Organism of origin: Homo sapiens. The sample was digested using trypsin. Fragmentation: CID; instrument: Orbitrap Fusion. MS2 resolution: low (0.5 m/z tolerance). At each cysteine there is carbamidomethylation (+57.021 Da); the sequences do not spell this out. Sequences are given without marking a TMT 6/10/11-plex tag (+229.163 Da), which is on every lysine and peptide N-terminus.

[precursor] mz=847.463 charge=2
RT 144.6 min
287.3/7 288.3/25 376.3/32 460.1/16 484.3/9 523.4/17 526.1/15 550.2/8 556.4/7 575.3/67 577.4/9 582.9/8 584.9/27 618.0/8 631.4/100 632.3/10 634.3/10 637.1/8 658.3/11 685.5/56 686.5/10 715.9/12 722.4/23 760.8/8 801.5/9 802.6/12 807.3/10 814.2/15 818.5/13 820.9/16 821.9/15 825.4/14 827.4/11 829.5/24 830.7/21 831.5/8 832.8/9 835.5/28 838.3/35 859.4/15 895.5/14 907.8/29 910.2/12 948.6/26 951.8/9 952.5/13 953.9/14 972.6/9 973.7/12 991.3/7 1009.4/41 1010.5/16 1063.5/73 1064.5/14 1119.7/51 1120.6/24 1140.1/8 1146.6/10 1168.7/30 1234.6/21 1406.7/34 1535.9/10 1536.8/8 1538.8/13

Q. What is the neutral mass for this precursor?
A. Applying (m/z − 1.00728) × 2 yields 1692.911 Da.

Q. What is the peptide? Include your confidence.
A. TEDFIIDTLELR
ID confidence: 99%

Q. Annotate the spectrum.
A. 288.3: y2, 631.4: y5, 859.4: y7, 972.6: y8, 1119.7: y9, 1234.6: y10, 618.0: y10++, 575.3: b3, 722.4: b4, 835.5: b5, 948.6: b6, 1063.5: b7, 1406.7: b10, 818.5: b5-NH3, 1146.6: b8-H2O, 838.3: prec-H2O++, 632.3: y5 isotope, 1064.5: b7 isotope, 1120.6: y9 isotope

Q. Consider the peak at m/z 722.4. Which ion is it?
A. m/z: 722.4 | Ion: b4 | Description: the first 4 residues (TEDF), charge 1+

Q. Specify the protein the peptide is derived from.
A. Exosome complex component 10 (EXOSC10, Q01780), residues 335 to 346.